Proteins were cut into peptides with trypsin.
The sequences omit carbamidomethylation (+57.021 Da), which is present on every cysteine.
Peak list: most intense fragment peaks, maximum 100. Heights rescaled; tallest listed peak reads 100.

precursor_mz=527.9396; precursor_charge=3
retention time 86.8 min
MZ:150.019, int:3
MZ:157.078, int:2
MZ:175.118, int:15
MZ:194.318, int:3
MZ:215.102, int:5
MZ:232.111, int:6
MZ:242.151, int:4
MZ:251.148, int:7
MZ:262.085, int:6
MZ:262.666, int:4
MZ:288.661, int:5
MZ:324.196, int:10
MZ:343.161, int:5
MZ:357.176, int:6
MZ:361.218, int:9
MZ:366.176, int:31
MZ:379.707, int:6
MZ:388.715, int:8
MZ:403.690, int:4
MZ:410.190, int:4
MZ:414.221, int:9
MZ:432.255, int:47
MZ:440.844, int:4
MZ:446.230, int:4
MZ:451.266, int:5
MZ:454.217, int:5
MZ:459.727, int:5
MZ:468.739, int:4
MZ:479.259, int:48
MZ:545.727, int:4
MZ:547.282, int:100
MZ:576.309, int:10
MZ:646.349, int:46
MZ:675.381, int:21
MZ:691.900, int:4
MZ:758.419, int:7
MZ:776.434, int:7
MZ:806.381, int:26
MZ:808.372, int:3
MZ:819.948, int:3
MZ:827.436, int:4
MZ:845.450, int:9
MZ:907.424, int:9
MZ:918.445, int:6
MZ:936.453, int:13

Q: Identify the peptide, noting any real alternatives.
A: DLHLPVTCVDASVR
Confidence: 0.99

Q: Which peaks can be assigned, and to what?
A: 175.118 is y1; 361.218 is y3; 432.255 is y4; 547.282 is y5; 646.349 is y6; 806.381 is y7; 403.690 is y7++; 907.424 is y8; 454.217 is y8++; 366.176 is b3; 479.259 is b4; 576.309 is b5; 288.661 is b5++; 675.381 is b6; 776.434 is b7; 388.715 is b7++; 936.453 is b8; 468.739 is b8++; 758.419 is b7-H2O; 379.707 is b7-H2O++; 918.445 is b8-H2O; 459.727 is b8-H2O++; 451.266 is a4; 215.102 is VD internal; 251.148 is LH internal; 262.085 is TC internal

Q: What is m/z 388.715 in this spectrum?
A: m/z 388.715 is labelled b7++, which refers to the first 7 residues (DLHLPVT), charge 2+.